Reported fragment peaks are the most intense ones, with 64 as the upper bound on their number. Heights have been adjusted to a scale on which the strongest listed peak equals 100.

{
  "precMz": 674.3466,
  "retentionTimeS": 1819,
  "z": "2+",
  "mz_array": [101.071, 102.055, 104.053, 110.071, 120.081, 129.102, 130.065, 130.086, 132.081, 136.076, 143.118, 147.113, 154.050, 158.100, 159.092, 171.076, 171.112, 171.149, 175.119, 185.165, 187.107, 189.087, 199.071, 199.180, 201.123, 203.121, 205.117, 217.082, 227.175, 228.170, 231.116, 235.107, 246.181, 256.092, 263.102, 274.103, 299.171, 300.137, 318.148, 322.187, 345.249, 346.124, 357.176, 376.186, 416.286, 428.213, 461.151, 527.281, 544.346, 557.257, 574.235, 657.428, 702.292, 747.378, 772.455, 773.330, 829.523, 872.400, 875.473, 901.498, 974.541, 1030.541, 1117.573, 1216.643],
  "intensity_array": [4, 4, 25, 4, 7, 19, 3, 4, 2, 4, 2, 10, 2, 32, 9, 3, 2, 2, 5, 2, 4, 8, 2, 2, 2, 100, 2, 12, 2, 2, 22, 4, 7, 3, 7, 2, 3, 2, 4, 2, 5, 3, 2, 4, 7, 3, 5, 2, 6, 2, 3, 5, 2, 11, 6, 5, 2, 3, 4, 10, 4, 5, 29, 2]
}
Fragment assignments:
y1+ 147.11
y2+ 246.18
y3+ 345.25
y4+ 416.29
y5+ 544.35
y6+ 657.43
y7+ 772.46
y8+ 901.50
y9+ 1030.54
y10+ 1117.57
y11+ 1216.64
b2+ 231.12
b3+ 318.15
y1-H2O+ 129.10
y1-NH3+ 130.09
y2-H2O+ 228.17
b3-H2O+ 300.14
a2+ 203.12
internal AV-CO 143.12
internal AV 171.11
internal VS 187.11
internal SE-CO 189.09
internal SE-H2O 199.07
internal SE 217.08
internal QAV 299.17
internal SEE 346.12
internal DIQ 357.18
internal DIQA 428.21
internal SEED 461.15
Imm-Q 101.07
Imm-E 102.06
Imm-M 104.05
Ranking:
1) MVSEEDIQAVVK (firm)
Mods: none | Molecular formula: C57H98N14O21S | Calculated monoisotopic mass: 1346.6752 Da | Share of listed intensity explained: 69% | Bond coverage: 11 of 11 | Order not fixed by the main ion series: none

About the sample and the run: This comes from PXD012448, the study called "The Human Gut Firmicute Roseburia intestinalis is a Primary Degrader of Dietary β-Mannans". The specimen is from Roseburia intestinalis L1-82. Recorded for this sample: strain: L1-82; genome: PRJNA30005; medium: YCFA with 0.5% glucose; time: mid-exponential phase. The protein sample was treated with trypsin for digestion. Instrument: Q Exactive, HCD.